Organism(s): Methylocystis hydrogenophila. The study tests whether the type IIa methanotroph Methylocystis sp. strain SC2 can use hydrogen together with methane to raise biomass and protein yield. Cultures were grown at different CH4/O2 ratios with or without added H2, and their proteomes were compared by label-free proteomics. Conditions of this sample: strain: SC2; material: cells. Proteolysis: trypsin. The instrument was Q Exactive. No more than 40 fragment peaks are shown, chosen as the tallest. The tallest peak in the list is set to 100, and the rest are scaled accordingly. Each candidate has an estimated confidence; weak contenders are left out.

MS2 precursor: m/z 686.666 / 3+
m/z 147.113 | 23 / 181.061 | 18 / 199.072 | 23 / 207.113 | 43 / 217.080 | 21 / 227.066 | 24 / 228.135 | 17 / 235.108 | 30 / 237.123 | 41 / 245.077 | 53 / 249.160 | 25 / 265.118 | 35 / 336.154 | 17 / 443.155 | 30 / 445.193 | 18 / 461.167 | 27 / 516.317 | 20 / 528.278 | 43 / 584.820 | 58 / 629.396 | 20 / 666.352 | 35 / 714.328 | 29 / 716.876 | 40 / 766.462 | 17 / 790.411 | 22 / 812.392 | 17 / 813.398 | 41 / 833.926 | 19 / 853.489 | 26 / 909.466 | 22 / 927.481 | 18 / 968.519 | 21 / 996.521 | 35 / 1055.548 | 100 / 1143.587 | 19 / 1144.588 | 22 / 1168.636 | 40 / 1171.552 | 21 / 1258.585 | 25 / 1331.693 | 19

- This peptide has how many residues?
  Length: 17 residues.

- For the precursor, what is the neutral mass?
  It is 2056.976 Da, since (m/z − 1.00728) × 3 gives that value.

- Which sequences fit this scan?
  * EDFSFTYISDSHIQQIK - confident

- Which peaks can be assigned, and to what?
  - y1, 147.113
- internal FS-CO, 207.113
- a2, 217.080
- b2-H2O, 227.066
- internal FS, 235.108
- internal TY-CO, 237.123
- b2, 245.077
- internal TY, 265.118
- internal SFT, 336.154
- b4-H2O, 461.167
- y4, 516.317
- y9++, 528.278
- y10++, 584.820
- y5, 629.396
- y11++, 666.352
- y12++, 716.876
- y6, 766.462
- y13++, 790.411
- y14++, 833.926
- y7, 853.489
- y8, 968.519
- y9, 1055.548
- y10, 1168.636
- y11, 1331.693